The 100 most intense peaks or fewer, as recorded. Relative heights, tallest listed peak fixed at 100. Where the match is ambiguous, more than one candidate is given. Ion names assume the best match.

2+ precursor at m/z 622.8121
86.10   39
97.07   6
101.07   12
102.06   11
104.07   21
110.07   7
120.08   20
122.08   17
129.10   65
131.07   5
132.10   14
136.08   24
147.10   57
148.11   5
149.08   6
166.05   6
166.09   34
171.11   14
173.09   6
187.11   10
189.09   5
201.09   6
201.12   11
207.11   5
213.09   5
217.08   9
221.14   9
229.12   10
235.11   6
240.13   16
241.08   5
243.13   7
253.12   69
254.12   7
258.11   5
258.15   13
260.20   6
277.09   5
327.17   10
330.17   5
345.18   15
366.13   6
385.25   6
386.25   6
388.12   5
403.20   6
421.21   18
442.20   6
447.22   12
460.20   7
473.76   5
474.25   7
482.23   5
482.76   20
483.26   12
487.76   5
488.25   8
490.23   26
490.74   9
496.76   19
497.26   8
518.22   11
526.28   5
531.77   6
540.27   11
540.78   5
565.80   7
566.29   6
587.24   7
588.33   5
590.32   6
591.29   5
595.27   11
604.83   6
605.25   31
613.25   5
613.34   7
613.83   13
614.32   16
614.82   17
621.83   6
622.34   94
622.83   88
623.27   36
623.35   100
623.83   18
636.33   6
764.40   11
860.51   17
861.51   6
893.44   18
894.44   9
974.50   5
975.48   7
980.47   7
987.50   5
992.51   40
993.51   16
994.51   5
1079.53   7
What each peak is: [(166.09, "y1 +F"), (253.12, "y2 +S"), (258.15, "b2 +KE"), (386.25, "b3 +K"), (636.33, "b5 +SY"), (764.40, "b6 +Q"), (893.44, "b7 +E"), (447.22, "b7++"), (992.51, "b8 +V"), (496.76, "b8++"), (1079.53, "b9 +S"), (540.27, "b9++"), (235.11, "y2-H2O"), (240.13, "b2-H2O"), (974.50, "b8-H2O"), (975.48, "b8-NH3"), (487.76, "b8-H2O++"), (488.25, "b8-NH3++"), (327.17, "int EKS-H2O"), (345.18, "int EKS"), (101.07, "imm(Q)"), (102.06, "imm(E)"), (120.08, "imm(F)"), (136.08, "imm(Y)"), (254.12, "y2 isotope"), (497.26, "b8++ isotope"), (540.78, "b9++ isotope"), (894.44, "b7 isotope"), (993.51, "b8 isotope"), (994.51, "b8 2nd isotope")]
Best match: KEKSYQEVSF
Confidence: firm, 99%
Monoisotopic mass: 1243.6085 Da
Cleavages seen: 7 of 9
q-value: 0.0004
Protein's organism: Homo sapiens
Order not shown by the fragments: K1-E2, S4-Y5

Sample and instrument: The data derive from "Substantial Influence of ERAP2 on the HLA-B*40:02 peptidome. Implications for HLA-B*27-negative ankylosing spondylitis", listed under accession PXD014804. Taxon: Homo sapiens. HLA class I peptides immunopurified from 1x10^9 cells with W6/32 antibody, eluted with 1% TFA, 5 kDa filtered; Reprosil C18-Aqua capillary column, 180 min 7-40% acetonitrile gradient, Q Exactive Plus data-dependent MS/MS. Sample conditions: strain: HMy2.C1R transfected with HLA-B*40:02; material: B lymphoblastoid cells; extract: HLA class I-bound peptides (W6/32 immunoaffinity, acid elution). Proteolytic digestion was not part of the sample preparation. Fragmentation type: HCD.